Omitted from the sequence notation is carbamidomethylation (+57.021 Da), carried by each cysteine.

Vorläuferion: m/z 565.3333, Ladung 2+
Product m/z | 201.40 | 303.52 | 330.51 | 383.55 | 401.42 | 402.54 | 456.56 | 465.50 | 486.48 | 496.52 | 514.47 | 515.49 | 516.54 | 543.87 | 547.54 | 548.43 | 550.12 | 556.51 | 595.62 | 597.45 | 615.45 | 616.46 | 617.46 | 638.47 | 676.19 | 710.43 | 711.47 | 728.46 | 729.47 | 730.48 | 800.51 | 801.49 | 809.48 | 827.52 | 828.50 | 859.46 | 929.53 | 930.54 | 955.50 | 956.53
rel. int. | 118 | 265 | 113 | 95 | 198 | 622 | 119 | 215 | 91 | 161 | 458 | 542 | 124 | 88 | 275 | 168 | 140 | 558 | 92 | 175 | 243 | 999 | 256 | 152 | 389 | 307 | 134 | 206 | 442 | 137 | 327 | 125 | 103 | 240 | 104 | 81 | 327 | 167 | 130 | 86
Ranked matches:
  SLEALTLVQR, probability 99%
Modifications: none | Formula: C49H88N14O16 | Error: +1.6 ppm | Cleavages seen: 8 of 9 | Organism: Chlamydomonas reinhardtii
Labelled peaks:
b2	201.40
b3	330.51
b4	401.42
y3	402.54
y8++	465.50
b5	514.47
y4	515.49
y4 isotope	516.54
precursor-H2O++	556.51
b6-H2O	597.45
b6	615.45
y5	616.46
y5 isotope	617.46
b7-H2O	710.43
b7-H2O isotope	711.47
b7	728.46
y6	729.47
y6 isotope	730.48
y7	800.51
y7 isotope	801.49
b8-H2O	809.48
b8	827.52
b8 isotope	828.50
y8	929.53
y8 isotope	930.54
b9	955.50
b9 isotope	956.53

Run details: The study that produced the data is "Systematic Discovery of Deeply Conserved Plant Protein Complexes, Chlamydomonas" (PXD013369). The sample derives from Chlamydomonas reinhardtii. Digestion protease: trypsin. Spectra were acquired by CID fragmentation. The fragment scans are low resolution (about ±0.5 m/z).